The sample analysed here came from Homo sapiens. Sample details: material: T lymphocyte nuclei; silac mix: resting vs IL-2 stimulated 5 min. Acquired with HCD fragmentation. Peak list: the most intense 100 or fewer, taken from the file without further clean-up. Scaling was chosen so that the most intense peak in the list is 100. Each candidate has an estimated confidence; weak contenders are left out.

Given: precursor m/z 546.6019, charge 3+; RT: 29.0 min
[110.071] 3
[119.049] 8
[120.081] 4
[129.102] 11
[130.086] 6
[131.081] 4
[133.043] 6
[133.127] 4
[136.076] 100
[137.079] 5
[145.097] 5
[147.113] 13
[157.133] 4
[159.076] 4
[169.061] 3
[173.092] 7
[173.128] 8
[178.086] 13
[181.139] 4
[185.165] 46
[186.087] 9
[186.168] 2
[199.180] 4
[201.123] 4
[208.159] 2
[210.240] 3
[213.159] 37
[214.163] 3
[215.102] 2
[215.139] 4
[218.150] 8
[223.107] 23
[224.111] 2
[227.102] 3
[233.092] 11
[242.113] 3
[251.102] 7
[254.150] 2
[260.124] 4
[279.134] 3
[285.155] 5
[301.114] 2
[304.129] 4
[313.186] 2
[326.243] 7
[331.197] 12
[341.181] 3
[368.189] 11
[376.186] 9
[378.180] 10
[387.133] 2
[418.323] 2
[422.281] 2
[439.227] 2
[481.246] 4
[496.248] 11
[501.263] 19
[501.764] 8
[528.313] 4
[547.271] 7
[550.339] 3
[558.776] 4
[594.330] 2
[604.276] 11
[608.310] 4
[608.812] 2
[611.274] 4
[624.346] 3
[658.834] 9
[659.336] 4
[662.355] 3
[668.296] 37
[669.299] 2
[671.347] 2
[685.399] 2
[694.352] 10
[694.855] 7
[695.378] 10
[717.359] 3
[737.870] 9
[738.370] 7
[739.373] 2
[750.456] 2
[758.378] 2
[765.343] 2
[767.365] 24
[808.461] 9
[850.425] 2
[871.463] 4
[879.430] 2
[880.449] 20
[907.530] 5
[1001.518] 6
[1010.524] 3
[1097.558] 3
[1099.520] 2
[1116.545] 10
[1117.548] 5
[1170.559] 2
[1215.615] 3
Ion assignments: 147.113 y1 +K | 218.150 y2 +A | 378.180 y3 +C(cam) | 604.276 y5 +PE | 717.359 y6 +L | 1001.518 y8 +QR | 501.263 y8(2+) | 1116.545 y9 +D | 558.776 y9(2+) | 1215.615 y10 +V | 608.310 y10(2+) | 658.834 y11(2+) +T | 694.352 y12(2+) +A | 737.870 y13(2+) +S | 251.102 b2 +YS | 765.343 b7 | 129.102 y1-18 | 130.086 y1-17 | 201.123 y2-17 | 1099.520 y9-17 | 233.092 b2-18 | 304.129 b3-18 | 223.107 a2 | 242.113 internal SAT-18 | 260.124 internal SAT | 387.133 internal PEC(cam) | 133.043 immonium C(cam) | 136.076 immonium Y | 137.079 immonium Y iso1 | 224.111 a2 iso1 | 501.764 y8(2+) iso1 | 608.812 y10(2+) iso1 | 659.336 y11(2+) iso1 | 694.855 y12(2+) iso1 | 738.370 y13(2+) iso1 | 1117.548 y9 iso1
Ranked matches: {"YSATVDQRLPEC(cam)AK": "secure, 99%"}
PTMs: carbamidomethylation on C12
Calculated mass: 1636.7879 Da
Explained intensity: 45%
Organism: Homo sapiens
Precursor neutral mass: 1636.784 Da
Order not fixed by the main ion series: P10-E11